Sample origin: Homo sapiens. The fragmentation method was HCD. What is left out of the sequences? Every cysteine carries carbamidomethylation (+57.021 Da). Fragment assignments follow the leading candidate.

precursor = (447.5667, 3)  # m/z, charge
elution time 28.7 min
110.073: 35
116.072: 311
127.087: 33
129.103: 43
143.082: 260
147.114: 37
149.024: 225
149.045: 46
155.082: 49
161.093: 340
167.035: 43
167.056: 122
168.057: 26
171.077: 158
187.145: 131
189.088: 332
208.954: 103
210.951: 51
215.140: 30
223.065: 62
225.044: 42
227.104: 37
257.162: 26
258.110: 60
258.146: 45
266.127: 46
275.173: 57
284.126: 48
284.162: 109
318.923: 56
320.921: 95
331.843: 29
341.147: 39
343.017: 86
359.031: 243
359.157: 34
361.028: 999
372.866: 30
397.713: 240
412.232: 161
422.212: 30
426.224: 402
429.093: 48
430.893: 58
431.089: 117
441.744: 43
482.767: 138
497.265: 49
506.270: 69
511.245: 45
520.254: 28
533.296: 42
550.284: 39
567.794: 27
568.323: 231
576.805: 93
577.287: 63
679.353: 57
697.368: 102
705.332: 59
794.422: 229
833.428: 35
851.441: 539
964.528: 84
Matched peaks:
| m/z | ion |
|---|---|
| 110.073 | imm H |
| 127.087 | internal-GP-CO |
| 129.103 | y_1-H2O |
| 147.114 | y_1 |
| 155.082 | internal-GP |
| 161.093 | a_2 |
| 171.077 | b_2-H2O |
| 187.145 | internal-TI-CO |
| 189.088 | b_2 |
| 215.140 | internal-TI |
| 227.104 | internal-PE |
| 257.162 | y_2-H2O |
| 258.110 | b_3-H2O |
| 258.146 | y_2-NH3 |
| 266.127 | internal-HQ |
| 275.173 | y_2 |
| 284.126 | internal-GPE |
| 341.147 | internal-GPEG |
| 359.157 | b_4-H2O |
| 397.713 | y_7 2+ |
| 412.232 | y_3 |
| 426.224 | y_8 2+ |
| 482.767 | y_9 2+ |
| 520.254 | internal-PEGVH |
| 533.296 | y_10 2+ |
| 568.323 | y_5 |
| 576.805 | y_11 2+ |
| 679.353 | y_6-H2O |
| 697.368 | y_6 |
| 794.422 | y_7 |
| 833.428 | y_8-H2O |
| 851.441 | y_8 |
| 964.528 | y_9 |
Sequence: STSTIGPEGVHQK (99%)
Backbone bonds with an ion: 10 of 12
Stretches of unproven order: S1-T2, G9-V10